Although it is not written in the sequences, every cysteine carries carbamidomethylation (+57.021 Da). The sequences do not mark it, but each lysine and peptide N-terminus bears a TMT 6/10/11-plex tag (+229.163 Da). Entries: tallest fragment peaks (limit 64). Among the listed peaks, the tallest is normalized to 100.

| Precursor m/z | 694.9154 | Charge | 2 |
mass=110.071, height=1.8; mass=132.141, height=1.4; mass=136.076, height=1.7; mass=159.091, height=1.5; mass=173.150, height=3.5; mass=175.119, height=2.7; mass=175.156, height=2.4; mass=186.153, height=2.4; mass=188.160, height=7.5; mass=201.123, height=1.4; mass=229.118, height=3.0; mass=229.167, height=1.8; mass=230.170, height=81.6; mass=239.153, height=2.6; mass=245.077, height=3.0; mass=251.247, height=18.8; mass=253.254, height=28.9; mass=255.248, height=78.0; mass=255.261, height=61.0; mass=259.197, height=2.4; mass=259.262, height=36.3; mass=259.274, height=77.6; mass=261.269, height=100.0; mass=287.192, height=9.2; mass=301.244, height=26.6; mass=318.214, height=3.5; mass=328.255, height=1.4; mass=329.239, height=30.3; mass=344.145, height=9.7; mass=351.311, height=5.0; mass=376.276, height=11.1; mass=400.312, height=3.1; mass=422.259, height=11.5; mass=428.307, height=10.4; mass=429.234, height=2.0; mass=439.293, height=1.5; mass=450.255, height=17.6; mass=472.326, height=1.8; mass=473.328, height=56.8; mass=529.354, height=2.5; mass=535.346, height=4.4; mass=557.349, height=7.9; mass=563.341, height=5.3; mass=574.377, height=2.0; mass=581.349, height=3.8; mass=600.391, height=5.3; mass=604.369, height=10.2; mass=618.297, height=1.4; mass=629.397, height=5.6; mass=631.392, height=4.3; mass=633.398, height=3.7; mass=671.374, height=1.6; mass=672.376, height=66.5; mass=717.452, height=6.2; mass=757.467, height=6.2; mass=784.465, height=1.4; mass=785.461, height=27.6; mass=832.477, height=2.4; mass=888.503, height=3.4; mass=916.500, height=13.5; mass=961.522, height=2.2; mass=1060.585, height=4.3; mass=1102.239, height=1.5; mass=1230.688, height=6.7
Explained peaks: {"cleaved tag": 230.170, "b4": 672.376, "y2": 473.328, "b1": 329.239, "b5": 785.461, "a1": 301.244, "b6": 916.500, "y1": 376.276, "b2": 428.307, "y3": 604.369, "int. VED": 344.145, "b3": 557.349, "a5": 757.467, "y4": 717.452, "y7": 1060.585, "a6": 888.503, "a2": 400.312, "a3": 529.354, "y5": 832.477, "y6": 961.522}
Best candidate: VVEDLMPK [secure]
Formula: C57[13C]8H111N11[15N]2O17S
Mass error: +0.8 ppm
Intensity explained: 41%
Protein: Mesencephalic astrocyte-derived neurotrophic factor homolog (MGAL_10B080209, A0A8B6DAP3)
Taxon: Mytilus galloprovincialis
Order not shown by the fragments: none

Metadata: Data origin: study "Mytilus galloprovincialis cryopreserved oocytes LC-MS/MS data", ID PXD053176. Species sampled: Mytilus galloprovincialis. Experimental condition: material: oocytes; multiplexed conditions: seawater control, DMSO 1.5 M, ethylene glycol 1.5 M, each cryoprotectant with flash freezing or monitored slow freezing; fraction: 4. For digestion, trypsin was used. MS/MS acquired on LTQ Orbitrap Elite.